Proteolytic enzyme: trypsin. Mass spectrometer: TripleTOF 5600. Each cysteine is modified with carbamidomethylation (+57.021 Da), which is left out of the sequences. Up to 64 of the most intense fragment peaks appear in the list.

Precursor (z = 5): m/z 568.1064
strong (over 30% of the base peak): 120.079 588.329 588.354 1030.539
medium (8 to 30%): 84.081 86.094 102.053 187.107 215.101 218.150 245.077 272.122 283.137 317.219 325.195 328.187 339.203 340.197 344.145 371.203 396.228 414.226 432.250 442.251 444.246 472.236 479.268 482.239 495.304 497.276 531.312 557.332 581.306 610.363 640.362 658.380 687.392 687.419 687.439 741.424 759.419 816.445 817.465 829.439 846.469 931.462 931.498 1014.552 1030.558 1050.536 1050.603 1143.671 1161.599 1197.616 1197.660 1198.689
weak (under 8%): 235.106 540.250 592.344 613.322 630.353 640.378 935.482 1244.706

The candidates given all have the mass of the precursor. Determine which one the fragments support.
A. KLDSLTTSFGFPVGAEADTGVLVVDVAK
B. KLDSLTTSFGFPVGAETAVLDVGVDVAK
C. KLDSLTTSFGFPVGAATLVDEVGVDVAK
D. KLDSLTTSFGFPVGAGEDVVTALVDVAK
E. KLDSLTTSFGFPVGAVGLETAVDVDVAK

Answer: C
Matches (b and y ions) = 12 for A, 14 for B, 17 for C, 12 for D and 13 for E.

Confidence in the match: 99%
Ions assigned: 218.150 [y2] | 317.219 [y3] | 432.250 [y4] | 531.312 [y5] | 588.329 [y6] | 687.392 [y7] | 816.445 [y8] | 931.462 [y9] | 1030.539 [y10] | 444.246 [b4] | 557.332 [b5] | 658.380 [b6] | 759.419 [b7] | 846.469 [b8] | 497.276 [b9^2] | 1050.536 [b10] | 1197.616 [b11] | 339.203 [b3-H2O] | 640.362 [b6-H2O] | 741.424 [b7-H2O] | 371.203 [b7-H2O^2] | 829.439 [b8-NH3] | 187.107 [internal VD-CO] | 215.101 [internal VD] | 235.106 [internal SF] | 245.077 [internal DE] | 272.122 [internal GVD] | 328.187 [internal LVD] | 344.145 [internal VDE] | 84.081 [imm K-NH3] | 86.094 [imm L/I] | 102.053 [imm E] | 120.079 [imm F]